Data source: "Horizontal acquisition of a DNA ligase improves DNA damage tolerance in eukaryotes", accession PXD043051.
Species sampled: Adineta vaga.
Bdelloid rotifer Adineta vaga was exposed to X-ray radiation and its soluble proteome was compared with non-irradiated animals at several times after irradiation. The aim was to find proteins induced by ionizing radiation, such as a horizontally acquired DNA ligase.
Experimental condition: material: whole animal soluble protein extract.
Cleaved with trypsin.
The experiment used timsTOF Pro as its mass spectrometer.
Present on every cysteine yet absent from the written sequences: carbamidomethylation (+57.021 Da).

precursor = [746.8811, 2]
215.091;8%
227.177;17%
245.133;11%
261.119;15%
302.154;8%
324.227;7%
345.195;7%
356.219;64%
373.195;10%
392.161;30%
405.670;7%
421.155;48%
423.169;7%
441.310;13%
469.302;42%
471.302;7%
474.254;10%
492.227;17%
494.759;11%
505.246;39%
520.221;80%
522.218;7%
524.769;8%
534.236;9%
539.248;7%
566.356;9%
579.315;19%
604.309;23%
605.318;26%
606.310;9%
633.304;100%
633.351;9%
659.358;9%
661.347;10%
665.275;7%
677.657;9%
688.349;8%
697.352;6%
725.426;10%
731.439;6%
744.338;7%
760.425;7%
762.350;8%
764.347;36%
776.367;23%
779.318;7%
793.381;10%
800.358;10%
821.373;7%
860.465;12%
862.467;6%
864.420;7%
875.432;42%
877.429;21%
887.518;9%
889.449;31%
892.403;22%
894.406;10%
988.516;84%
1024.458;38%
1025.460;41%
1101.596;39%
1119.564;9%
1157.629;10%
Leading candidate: LLEIPCYVLMGAN (99%)
PTMs: only the fixed ones
Calculated monoisotopic mass: 1491.7466 Da
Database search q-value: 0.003
Peaks accounted for: b2 at 227.177; y3 at 261.119; int LMG at 302.154; b3 at 356.219; y4 at 392.161; int PCY at 421.155; int CYV at 423.169; a4 at 441.310; b4 at 469.302; y5 at 505.246; int PCYV at 520.221; int IPCY at 534.236; b5 at 566.356; y6 at 604.309; int PCYVL at 633.304; int PCYVLM at 764.347; b7 at 889.449; b8 at 988.516; y9 at 1024.458; y9+i at 1025.460; b9 at 1101.596